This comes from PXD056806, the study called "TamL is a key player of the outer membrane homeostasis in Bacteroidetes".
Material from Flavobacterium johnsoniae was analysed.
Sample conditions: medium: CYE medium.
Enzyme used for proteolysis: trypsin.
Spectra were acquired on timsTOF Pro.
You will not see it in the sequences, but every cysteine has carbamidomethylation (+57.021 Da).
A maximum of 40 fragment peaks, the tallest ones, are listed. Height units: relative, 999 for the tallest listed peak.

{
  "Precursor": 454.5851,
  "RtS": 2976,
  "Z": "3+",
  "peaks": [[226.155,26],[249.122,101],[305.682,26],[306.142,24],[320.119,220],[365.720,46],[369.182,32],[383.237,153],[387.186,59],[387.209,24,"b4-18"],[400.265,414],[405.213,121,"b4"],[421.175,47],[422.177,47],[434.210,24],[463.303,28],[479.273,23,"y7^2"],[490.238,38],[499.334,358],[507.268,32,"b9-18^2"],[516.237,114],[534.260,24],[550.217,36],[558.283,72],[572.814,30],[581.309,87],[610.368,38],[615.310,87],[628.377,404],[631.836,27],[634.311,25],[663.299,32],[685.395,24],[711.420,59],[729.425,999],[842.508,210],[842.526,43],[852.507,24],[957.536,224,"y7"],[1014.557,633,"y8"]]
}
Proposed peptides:
#1 ALYGRNLENRR [0.60]
Measured neutral mass: 1360.733 Da